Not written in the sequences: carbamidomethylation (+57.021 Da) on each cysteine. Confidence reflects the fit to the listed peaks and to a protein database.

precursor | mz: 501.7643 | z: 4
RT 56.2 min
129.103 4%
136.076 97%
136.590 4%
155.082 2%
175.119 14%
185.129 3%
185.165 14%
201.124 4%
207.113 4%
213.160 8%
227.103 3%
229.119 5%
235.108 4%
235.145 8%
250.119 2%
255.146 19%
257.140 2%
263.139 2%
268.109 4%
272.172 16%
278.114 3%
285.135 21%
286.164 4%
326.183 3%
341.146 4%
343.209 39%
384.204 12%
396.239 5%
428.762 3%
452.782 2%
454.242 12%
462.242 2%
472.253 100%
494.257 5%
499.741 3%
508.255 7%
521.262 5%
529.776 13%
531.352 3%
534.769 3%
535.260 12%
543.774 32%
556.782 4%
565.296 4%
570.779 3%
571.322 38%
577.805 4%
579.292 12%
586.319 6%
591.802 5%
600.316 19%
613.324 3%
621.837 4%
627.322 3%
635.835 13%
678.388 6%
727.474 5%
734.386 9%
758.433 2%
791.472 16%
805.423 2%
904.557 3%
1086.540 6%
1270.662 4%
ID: FHVKPENYALAYVEAPR [0.99]
Modified residues: none
Elemental formula: C94H138N24O25
Calculated monoisotopic mass: 2003.0265 Da
Mass error: +0.8 ppm
Share of listed intensity explained: 79%
Cleavages seen: 11 of 16
Protein match: Hydrogenase-4 component G, large subunit (hyfG, A0AA86ANG5)
Precursor neutral mass: 2003.028 Da
Stretches of unproven order: F1-H2, K4-Y8
Assignments: immonium Y 136.08 | y2++ 136.59 | y1+ 175.12 | internal AL 185.13 | internal VE-CO 201.12 | internal YA-CO 207.11 | internal PE 227.10 | internal VE 229.12 | internal YA 235.11 | internal YV-CO 235.15 | internal NY-CO 250.12 | y2-NH3+ 255.15 | a2+ 257.14 | internal YV 263.14 | y2+ 272.17 | internal NY 278.11 | b2+ 285.14 | y5++ 286.16 | y3-NH3+ 326.18 | internal PEN 341.15 | y3+ 343.21 | b3+ 384.20 | y4-H2O+ 454.24 | y4+ 472.25 | b8-NH3++ 499.74 | b8++ 508.26 | b9-H2O++ 534.77 | b9-NH3++ 535.26 | b9++ 543.77 | y5+ 571.32 | b10-NH3++ 591.80 | b10++ 600.32 | b11-NH3++ 627.32 | b11++ 635.84 | y6+ 734.39 | y7+ 805.42 | b9+ 1086.54 | b11+ 1270.66
Another precursor seems to contribute: VLLM[Oxidation]LGLTK, 2+, precursor 502.31. Ions: b2+ 213.16 | y5+ 531.35 | y6+ 678.39 | y7+ 791.47 | y8+ 904.56

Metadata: Species in the dataset: Sulfurospirillum multivorans and Sulfurospirillum cavolei NBRC 109482. Digestion enzyme: trypsin. Instrument = Orbitrap Fusion; fragmentation = HCD.